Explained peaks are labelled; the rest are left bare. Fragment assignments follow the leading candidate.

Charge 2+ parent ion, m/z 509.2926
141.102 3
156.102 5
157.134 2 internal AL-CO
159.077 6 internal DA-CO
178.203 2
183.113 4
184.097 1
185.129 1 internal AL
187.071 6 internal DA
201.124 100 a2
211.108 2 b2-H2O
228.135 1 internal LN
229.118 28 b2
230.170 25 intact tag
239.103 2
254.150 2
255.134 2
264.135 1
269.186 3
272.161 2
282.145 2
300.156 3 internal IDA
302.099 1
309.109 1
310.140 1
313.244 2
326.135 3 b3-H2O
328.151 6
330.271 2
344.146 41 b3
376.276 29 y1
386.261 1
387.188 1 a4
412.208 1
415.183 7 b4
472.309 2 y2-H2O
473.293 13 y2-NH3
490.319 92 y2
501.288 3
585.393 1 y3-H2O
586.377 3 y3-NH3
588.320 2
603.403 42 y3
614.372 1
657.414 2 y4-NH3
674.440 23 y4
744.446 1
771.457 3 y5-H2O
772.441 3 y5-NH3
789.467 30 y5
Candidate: DIDALNK[+229.1629] (confidence 0.98)
Modified residues: a TMT 6/10/11-plex tag on K7
Mass error: +0.1 ppm
Cleavages seen: 5 of 6
Organism: Mus musculus
Measured neutral mass: 1016.571 Da

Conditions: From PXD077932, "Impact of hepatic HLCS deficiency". The sample derives from Mus musculus. Liver lysed in 8 M urea/TEAB, digested with LysC and trypsin, TMT 10-plex labelled, basic pH reverse-phase fractionation into 24 fractions, each run 2 h on Easy nLC 1200 with Orbitrap Fusion Lumos, HCD MS2. The enzyme used for digestion was trypsin. Instrument used: Orbitrap Fusion Lumos. Fragmentation used: HCD.